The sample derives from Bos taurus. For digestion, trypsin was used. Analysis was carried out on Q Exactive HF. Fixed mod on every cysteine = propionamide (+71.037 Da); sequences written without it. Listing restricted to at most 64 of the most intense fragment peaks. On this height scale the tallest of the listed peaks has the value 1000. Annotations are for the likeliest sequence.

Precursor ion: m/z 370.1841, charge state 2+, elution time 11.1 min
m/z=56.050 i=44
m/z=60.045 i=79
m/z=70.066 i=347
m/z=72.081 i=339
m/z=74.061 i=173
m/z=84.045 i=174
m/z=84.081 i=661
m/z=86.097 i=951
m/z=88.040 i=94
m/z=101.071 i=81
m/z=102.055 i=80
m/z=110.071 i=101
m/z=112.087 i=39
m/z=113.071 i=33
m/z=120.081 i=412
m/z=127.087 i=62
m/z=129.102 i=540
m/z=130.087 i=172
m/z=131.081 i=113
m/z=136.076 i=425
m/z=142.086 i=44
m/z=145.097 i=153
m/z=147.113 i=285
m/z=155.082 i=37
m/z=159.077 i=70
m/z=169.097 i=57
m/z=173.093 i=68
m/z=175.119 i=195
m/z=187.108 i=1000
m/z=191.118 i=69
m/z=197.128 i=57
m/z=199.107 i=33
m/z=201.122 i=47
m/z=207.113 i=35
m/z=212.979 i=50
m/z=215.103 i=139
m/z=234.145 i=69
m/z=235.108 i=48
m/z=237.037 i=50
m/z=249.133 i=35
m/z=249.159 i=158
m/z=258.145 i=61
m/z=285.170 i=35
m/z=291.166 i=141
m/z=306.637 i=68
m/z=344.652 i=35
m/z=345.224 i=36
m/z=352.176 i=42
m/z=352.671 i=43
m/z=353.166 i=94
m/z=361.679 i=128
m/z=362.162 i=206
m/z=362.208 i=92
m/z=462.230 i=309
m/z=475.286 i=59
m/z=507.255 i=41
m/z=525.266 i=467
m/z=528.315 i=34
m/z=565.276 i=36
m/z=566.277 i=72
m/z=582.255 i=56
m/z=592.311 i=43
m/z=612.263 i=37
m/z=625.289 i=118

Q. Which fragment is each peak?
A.
m/z 147.113: y1 +K
m/z 234.145: y2 +S
m/z 291.166: y3 +G
m/z 362.208: y4 +A
m/z 525.266: y5 +Y
m/z 215.103: b2 +DV
m/z 129.102: y1-18
m/z 130.087: y1-17
m/z 173.093: y4-17^2
m/z 507.255: y5-18
m/z 88.040: a1
m/z 187.108: a2
m/z 60.045: Imm-S
m/z 72.081: Imm-V
m/z 84.081: Imm-K-17
m/z 136.076: Imm-Y

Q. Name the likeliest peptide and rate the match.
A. DVYAGSK
Estimated confidence: fairly confident
Alternative assignments: none